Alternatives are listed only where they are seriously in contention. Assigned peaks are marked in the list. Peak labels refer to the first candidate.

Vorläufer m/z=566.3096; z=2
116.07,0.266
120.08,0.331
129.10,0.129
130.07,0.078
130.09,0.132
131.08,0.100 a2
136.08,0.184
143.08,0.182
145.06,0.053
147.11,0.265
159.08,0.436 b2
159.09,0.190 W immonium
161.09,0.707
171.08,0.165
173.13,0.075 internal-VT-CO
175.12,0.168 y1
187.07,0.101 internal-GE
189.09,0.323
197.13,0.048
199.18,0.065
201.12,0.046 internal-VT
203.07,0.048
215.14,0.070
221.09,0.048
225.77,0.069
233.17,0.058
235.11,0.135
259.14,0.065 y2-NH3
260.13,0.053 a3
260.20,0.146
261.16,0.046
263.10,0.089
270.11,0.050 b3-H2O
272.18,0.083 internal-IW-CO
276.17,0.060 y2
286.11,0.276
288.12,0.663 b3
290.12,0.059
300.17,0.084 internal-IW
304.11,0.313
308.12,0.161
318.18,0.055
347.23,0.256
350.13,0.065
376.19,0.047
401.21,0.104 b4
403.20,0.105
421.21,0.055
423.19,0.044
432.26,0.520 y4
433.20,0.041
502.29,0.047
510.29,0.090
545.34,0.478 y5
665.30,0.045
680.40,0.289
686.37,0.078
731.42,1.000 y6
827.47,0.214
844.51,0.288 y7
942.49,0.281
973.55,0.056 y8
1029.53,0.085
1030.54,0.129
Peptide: TGEIWIGVTR [99%]
Mods: none
Elemental formula: C51H82N14O15
Error: -3.3 ppm
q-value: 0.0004
Neutral mass: 1130.605 Da
Residues the ladder does not order: T1-G2, G7-V8

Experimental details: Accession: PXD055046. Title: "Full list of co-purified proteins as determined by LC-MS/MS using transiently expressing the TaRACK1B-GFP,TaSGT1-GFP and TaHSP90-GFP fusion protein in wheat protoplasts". Derived from Triticum aestivum. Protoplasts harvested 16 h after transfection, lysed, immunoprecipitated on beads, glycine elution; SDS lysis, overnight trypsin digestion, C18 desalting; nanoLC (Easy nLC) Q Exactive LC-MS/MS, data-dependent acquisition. The sample: material: protoplasts; genotype: transient expression of TaSGT1-GFP; treatment: bait TaSGT1-GFP; time: 16 h after transfection; extract: immunoprecipitation eluate. Proteins were cut into peptides with trypsin. Fragmentation method: HCD.